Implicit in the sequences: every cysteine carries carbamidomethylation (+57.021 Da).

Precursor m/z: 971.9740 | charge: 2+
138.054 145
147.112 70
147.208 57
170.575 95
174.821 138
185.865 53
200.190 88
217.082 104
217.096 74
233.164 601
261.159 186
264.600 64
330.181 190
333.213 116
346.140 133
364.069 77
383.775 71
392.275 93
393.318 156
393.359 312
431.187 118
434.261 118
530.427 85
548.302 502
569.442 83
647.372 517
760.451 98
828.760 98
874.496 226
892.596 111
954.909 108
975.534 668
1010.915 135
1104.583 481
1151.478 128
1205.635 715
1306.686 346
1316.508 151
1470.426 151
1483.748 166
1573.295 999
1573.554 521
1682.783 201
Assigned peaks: 1205.64: y11, 975.53: y9, 233.16: a2, 647.37: y6, 548.30: y5, 1104.58: y10, 1306.69: y12, 874.50: y8, 1682.78: y15, 330.18: b3-H2O, 261.16: b2, 434.26: y4, 333.21: y3, 217.08: int. SE, 760.45: y7, 147.11: y1
Proposed peptide: IFSECTTETNIVNTSVK
Certainty: confident
Mods: only the fixed ones
Matched intensity: 54%
Bonds covered: 12 of 16
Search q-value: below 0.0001
Order not fixed by the main ion series: I1-F2, S3-C5, S15-V16

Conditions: The analysed material came from Schistosoma mansoni. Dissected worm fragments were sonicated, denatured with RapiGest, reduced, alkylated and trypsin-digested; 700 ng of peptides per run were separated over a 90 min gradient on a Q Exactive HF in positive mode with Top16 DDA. Conditions of this sample: material: esophageal fragment of adult worm; time: adult, 45 days after mouse infection. Proteolysis was carried out with trypsin. Source instrument: Q Exactive HF.